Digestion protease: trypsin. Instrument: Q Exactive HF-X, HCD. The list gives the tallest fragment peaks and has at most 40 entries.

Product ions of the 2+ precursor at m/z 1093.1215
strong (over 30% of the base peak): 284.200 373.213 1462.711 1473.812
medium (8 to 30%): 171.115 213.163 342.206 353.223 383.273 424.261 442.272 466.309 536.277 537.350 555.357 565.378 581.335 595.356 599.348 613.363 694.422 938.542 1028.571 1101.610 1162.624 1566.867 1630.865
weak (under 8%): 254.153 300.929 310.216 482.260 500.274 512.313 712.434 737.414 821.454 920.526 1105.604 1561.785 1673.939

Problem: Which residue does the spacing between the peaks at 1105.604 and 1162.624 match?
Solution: The gap amounts to 57.020; the matching residue is glycine (G) at residue mass 57.021.

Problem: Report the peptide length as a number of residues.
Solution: Peptide length = 21 residues.

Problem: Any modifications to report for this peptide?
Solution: No, none.

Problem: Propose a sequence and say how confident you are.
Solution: AVLVESLPTLGGQVTALYPEK
Est. probability: 0.99

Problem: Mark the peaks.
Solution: 373.21 (y3) | 536.28 (y4) | 821.45 (y7) | 920.53 (y8) | 1105.60 (y10) | 1162.62 (y11) | 1473.81 (y14) | 737.41 (y14++) | 1673.94 (y16) | 171.12 (b2) | 284.20 (b3) | 383.27 (b4) | 512.31 (b5) | 599.35 (b6) | 712.43 (b7) | 581.34 (b6-H2O) | 694.42 (b7-H2O) | 213.16 (int(VL)) | 342.21 (int(LVE))